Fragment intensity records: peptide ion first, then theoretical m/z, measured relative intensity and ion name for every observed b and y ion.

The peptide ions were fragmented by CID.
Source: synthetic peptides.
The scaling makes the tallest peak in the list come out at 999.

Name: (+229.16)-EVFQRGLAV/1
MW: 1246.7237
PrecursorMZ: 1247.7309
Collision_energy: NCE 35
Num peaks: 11
359.21 70 b1+
458.28 250 b2+
515.33 30 y5+
605.35 220 b3+
643.39 60 y6+
733.41 400 b4+
790.46 190 y7+
889.53 999 y8+
946.53 80 b6+
1059.61 460 b7+
1130.65 340 b8+

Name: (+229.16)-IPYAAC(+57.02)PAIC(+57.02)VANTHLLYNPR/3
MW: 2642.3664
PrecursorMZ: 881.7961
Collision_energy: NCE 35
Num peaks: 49
272.17 50 y2+
275.14 10 y4++
331.68 20 y5++
343.25 270 b1+
386.21 130 y3+
388.23 30 y6++
440.31 30 b2+
456.76 130 y7++
507.28 40 y8++
549.28 200 y4+
564.30 50 y9++
599.82 140 y10++
603.37 70 b3+
649.35 120 y11++
662.36 290 y5+
674.41 190 b4+
729.37 150 y12++
745.44 220 b5+
775.45 310 y6+
785.91 250 y13++
821.43 110 y14++
869.96 300 y15++
905.48 370 b6+
912.51 210 y7+
934.97 290 b15++
949.97 90 y16++
985.49 120 y17++
991.51 210 b16++
1002.53 40 b7+
1013.55 130 y8+
1021.01 130 y18++
1048.06 240 b17++
1073.57 100 b8+
1102.54 90 y19++
1127.60 150 y9+
1129.59 320 b18++
1151.07 999 y20++
1186.65 440 b9+
1198.63 210 y10+
1235.13 150 b20++
1297.70 80 y11+
1346.68 30 b10+
1445.75 50 b11+
1457.73 230 y12+
1516.79 30 b12+
1570.82 50 y13+
1630.83 20 b13+
1731.88 30 b14+
1738.91 30 y15+

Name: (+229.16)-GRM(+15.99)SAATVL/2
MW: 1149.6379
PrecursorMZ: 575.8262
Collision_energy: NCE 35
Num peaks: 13
231.17 50 y2+
339.18 20 b4++
374.70 30 b5++
410.22 60 b6++
443.29 110 b2+
460.74 599 b7++
474.29 60 y5+
510.28 999 b8++
561.32 50 y6+
748.40 20 b5+
819.43 60 b6+
920.48 100 b7+
1019.55 20 b8+

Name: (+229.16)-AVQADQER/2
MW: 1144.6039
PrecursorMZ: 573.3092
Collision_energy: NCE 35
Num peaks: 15
175.12 100 y1+
301.21 100 b1+
304.16 10 y2+
373.68 40 y6++
400.28 90 b2+
432.22 679 y3+
528.33 160 b3+
547.25 40 y4+
599.37 130 b4+
618.28 30 y5+
714.40 999 b5+
746.34 70 y6+
842.46 120 b6+
845.41 130 y7+
971.50 210 b7+

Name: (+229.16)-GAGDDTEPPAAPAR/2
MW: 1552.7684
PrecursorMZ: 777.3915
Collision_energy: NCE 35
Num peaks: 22
287.19 20 b1+
343.21 20 y3+
358.23 30 b2+
414.25 20 y4+
415.25 20 b3+
485.28 20 y5+
530.28 270 b4+
582.34 20 y6+
645.30 460 b5+
679.39 999 y7+
746.35 90 b6+
808.43 20 y8+
875.39 699 b7+
909.48 390 y9+
972.45 20 b8+
1024.51 240 y10+
1139.53 20 y11+
1140.54 50 b10+
1196.55 30 y12+
1211.57 70 b11+
1267.59 20 y13+
1379.66 20 b13+

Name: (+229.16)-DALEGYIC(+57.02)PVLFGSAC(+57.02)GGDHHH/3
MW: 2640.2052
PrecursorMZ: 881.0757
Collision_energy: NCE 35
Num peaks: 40
293.14 20 y2+
330.14 10 y6++
345.20 41 b1+
410.15 10 y7++
416.23 31 b2+
430.19 82 y3+
445.67 31 y8++
489.19 20 y9++
517.70 31 y10++
529.32 71 b3+
545.22 31 y4+
591.23 122 y11++
602.24 51 y5+
647.77 122 y12++
658.36 224 b4+
659.26 245 y6+
697.31 61 y13++
715.38 500 b5+
745.83 377 y14++
819.30 285 y7+
825.85 153 y15++
890.33 82 y8+
963.92 31 y17++
977.36 153 y9+
991.53 958 b7+
992.43 357 y18++
1034.39 530 y10+
1056.95 41 y19++
1149.02 51 y21++
1151.56 999 b8+
1175.05 61 b20++
1181.45 520 y11+
1243.58 856 b21++
1294.54 173 y12+
1347.68 224 b10+
1393.61 20 y13+
1460.77 133 b11+
1490.66 153 y14+
1607.83 61 b12+
1650.69 31 y15+

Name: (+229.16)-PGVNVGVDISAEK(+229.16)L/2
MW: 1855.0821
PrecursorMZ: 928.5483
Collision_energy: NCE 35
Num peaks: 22
384.24 105 b2+
483.31 158 b3+
489.36 210 y2+
597.36 315 b4+
618.40 53 y3+
689.44 105 y4+
696.42 210 b5+
753.45 158 b6+
776.47 210 y5+
852.51 158 b7+
863.00 999 b13++
889.56 579 y6+
967.54 579 b8+
1004.58 210 y7+
1080.63 105 b9+
1103.65 105 y8+
1160.67 421 y9+
1167.66 105 b10+
1238.69 53 b11+
1259.74 105 y10+
1367.74 158 b12+
1373.78 210 y11+

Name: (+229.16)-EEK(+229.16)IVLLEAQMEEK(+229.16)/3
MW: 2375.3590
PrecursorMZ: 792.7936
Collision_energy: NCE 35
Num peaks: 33
359.21 20 b1+
376.28 130 y1+
423.26 70 b3++
479.80 120 b4++
488.26 40 b2+
505.32 160 y2+
529.34 430 b5++
585.88 559 b6++
603.82 10 y8++
634.36 300 y3+
642.42 470 b7++
706.94 999 b8++
742.46 400 b9++
765.40 380 y4+
766.43 120 y11++
806.49 609 b10++
872.01 250 b11++
893.46 160 y5+
936.53 260 b12++
945.06 50 y12++
958.60 30 b4+
964.50 250 y6+
1001.05 110 b13++
1009.58 50 y13++
1057.67 60 b5+
1093.54 150 y7+
1170.75 50 b6+
1206.62 80 y8+
1283.83 40 b7+
1319.71 60 y9+
1412.88 30 b8+
1418.78 10 y10+
1483.91 20 b9+

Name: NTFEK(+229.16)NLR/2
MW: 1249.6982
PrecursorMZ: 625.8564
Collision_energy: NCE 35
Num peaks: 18
216.10 50 b2+
288.20 40 y2+
363.17 40 b3+
380.26 999 y4++
402.25 60 y3+
425.24 20 b5++
444.78 50 y5++
482.26 40 b6++
492.21 50 b4+
518.31 310 y6++
538.80 120 b7++
568.83 350 y7++
759.50 60 y4+
849.47 140 b5+
888.55 60 y5+
963.51 90 b6+
1035.61 70 y6+
1076.59 360 b7+